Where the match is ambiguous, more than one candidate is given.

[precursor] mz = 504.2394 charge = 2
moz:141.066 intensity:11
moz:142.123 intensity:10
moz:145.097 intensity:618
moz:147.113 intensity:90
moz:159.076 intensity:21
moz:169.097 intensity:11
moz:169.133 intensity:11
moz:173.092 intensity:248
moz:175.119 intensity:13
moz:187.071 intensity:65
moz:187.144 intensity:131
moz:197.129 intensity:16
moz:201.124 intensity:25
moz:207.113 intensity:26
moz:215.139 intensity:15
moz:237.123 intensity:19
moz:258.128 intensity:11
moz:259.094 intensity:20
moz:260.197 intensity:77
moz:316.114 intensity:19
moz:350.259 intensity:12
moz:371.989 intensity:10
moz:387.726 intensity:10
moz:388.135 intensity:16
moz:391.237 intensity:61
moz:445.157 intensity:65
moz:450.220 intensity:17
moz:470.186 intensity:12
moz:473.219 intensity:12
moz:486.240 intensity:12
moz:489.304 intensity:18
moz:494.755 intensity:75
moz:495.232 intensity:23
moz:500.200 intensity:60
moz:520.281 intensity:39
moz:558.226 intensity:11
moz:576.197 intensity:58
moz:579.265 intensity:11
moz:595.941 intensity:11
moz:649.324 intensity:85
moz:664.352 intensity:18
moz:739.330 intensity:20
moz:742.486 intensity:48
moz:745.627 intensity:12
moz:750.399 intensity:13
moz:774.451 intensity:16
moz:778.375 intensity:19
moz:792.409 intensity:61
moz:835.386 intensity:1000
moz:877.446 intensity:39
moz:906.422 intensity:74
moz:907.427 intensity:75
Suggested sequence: TAGEEEMIK 99%
Chemical formula: C41H70N10O17S
Calculated mass: 1006.4641 Da
Precursor mass error: +0.1 ppm
Share of listed intensity explained: 75%
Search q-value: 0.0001
Order not shown by the fragments: G3-E4
Peaks accounted for: 147.113 = y1, 260.197 = y2, 391.237 = y3, 520.281 = y4, 649.324 = y5, 835.386 = y7, 906.422 = y8, 173.092 = b2, 470.186 = b5-18, 145.097 = a2, 495.232 = precursor-18(2+), 159.076 = internal GE-28, 187.071 = internal GE, 259.094 = internal EE, 316.114 = internal GEE, 388.135 = internal EEE, 445.157 = internal GEEE, 907.427 = y8 isotope

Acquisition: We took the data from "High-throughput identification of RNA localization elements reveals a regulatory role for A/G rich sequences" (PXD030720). Biological source: Mus musculus. Recorded for this sample: material: RNA pull-down eluate from differentiated neuronal cell lysate; extract: desthiobiotinylated RNA affinity purification. enzyme=trypsin. The mass spectrometer used for acquisition was Q Exactive HF. Fragment peaks have been charge-reduced to 1+ wherever their charge could be determined.